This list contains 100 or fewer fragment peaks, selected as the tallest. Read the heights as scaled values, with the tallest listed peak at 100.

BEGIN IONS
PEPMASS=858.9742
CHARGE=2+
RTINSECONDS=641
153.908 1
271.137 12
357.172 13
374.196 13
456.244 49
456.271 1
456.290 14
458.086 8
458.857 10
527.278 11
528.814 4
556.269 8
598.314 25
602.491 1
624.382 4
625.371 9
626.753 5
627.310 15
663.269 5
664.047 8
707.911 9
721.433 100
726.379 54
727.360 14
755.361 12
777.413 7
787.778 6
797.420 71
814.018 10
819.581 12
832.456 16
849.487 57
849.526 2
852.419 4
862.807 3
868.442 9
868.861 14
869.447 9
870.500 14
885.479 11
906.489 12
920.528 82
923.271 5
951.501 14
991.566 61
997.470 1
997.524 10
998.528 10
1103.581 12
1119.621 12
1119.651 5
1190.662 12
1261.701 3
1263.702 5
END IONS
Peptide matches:
1. [Carbamidomethyl]-LADVAAQAAQPPALAPR | 75%
Neutral mass: 1715.934 Da
Interpreted peaks: 456.290: y4; 624.382: y6; 721.433: y7; 849.487: y8; 920.528: y9; 991.566: y10; 1119.621: y11; 1190.662: y12; 1261.701: y13; 357.172: b3; 456.244: b4; 527.278: b5; 598.314: b6; 726.379: b7; 797.420: b8; 868.442: b9; 832.456: y8-NH3; 271.137: int. AAQ; 869.447: b9 isotope

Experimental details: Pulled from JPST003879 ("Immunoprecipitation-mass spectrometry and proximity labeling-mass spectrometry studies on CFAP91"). Biological source: Mus musculus. The peptides come from proteins digested with trypsin.